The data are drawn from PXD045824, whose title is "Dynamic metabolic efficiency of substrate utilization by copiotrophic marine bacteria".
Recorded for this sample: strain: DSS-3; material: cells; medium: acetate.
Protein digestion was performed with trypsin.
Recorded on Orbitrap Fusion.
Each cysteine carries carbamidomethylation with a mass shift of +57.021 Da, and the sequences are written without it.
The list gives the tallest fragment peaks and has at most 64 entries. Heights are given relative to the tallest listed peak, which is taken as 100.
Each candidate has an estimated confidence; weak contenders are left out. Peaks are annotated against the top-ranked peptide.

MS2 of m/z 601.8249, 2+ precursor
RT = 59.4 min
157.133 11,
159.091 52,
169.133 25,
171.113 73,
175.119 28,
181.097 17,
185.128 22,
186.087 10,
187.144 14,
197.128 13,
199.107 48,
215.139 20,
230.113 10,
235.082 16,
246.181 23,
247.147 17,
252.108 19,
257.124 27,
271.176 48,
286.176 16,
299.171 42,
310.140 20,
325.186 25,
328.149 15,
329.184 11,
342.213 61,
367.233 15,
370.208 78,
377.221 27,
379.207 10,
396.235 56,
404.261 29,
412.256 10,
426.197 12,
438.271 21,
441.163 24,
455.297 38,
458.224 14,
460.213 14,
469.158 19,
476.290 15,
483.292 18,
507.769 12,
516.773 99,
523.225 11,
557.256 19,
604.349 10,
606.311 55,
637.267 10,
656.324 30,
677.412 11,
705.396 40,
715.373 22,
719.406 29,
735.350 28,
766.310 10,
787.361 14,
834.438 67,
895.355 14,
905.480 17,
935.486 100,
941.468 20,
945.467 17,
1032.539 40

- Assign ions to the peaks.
  y2 = 246.18; y3 = 377.22; y4 = 476.29; y5 = 604.35; y6 = 705.40; y7 = 834.44; y8 = 935.49; y9 = 1032.54; y9(2+) = 516.77; b2 = 171.11; y9-H2O(2+) = 507.77; PTE-H2O internal = 310.14; PTE internal = 328.15; TQV internal = 329.18; ETQV internal = 458.22; PTETQ internal = 557.26; PTETQV internal = 656.32

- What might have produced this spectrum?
  AVPTETQVMVK (99%)